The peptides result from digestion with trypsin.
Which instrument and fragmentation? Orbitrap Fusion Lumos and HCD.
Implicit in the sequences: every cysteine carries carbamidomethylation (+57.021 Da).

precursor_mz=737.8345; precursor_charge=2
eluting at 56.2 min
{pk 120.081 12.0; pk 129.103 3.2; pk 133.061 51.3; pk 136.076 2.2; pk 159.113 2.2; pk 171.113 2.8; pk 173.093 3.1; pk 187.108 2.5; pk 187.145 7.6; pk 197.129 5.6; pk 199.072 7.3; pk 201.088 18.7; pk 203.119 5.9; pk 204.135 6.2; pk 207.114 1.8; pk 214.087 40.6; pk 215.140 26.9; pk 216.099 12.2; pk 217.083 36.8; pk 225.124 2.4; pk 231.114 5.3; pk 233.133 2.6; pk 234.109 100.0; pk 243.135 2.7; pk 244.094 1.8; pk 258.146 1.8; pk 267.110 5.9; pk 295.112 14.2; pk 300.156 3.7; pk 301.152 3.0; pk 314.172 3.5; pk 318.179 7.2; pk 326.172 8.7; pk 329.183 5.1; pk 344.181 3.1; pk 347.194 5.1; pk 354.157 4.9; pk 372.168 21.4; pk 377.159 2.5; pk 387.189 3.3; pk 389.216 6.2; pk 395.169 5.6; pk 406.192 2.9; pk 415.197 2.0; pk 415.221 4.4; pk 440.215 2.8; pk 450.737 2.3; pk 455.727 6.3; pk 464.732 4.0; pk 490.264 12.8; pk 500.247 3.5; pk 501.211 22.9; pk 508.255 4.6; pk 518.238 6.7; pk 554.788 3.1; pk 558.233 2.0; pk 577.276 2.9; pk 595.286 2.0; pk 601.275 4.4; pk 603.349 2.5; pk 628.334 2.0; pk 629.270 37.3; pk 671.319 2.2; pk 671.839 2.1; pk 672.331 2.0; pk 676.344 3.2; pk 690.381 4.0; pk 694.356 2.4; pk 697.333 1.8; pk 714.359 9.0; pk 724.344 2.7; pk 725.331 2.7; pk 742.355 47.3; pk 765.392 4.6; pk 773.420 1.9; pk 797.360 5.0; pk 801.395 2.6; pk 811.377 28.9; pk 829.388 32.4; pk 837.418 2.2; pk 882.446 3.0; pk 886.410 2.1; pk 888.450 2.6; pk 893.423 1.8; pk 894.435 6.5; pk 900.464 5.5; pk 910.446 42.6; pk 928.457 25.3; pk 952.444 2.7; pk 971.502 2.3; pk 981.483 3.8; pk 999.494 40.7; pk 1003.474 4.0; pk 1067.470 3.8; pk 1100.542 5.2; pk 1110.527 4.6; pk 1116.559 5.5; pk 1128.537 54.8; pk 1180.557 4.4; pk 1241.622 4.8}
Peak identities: y2 = 204.135, y3 = 318.179, y4 = 389.216, y5 = 490.264, y6 = 603.349, y7 = 690.381, y8 = 837.418, y9 = 952.444, y10 = 1067.470, y11 = 1180.557, b2 = 295.112, y1-H2O = 129.103, y2-NH3 = 187.108, y3-NH3 = 301.152, y8-CH4SO = 773.420, y9-CH4SO = 888.450, y10-CH4SO = 1003.474, y11-CH4SO = 1116.559, b2-CH4SO = 231.114, imm F = 120.081
Suggested sequence: FM[+15.9949]LDDM[+15.9949]SITANGK
Chance of being right: 90%
Other candidates: none
Calculated mass: 1473.6480 Da
Matched intensity: 11%
Precursor neutral mass: 1473.654 Da